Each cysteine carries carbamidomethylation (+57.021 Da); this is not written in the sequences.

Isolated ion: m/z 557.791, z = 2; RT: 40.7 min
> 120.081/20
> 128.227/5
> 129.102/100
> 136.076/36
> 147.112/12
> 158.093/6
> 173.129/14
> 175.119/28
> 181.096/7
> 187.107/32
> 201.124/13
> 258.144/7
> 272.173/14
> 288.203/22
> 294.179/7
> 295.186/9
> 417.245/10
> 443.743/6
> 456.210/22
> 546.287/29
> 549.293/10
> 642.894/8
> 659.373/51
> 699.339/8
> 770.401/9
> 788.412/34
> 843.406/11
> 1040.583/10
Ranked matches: {"[Gln->pyro-Glu]-QSKELEELR": "very strong, 99%"}
Calculated mass: 1113.5666 Da
Intensity explained: 39%
Bonds covered: 6 of 8
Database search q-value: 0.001
Matched peaks:
> 120.081/20 ?
> 128.227/5 ?
> 129.102/100 ?
> 136.076/36 ?
> 147.112/12 ?
> 158.093/6 y1-NH3
> 173.129/14 ?
> 175.119/28 y1
> 181.096/7 ?
> 187.107/32 ?
> 201.124/13 ?
> 258.144/7 ?
> 272.173/14 ?
> 288.203/22 y2
> 294.179/7 ?
> 295.186/9 ?
> 417.245/10 y3
> 443.743/6 ?
> 456.210/22 b4
> 546.287/29 y4
> 549.293/10 ?
> 642.894/8 ?
> 659.373/51 y5
> 699.339/8 ?
> 770.401/9 y6-H2O
> 788.412/34 y6
> 843.406/11 ?
> 1040.583/10 ?

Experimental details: Protease for the digest: trypsin. The mass spectrometer used for acquisition was Q Exactive HF.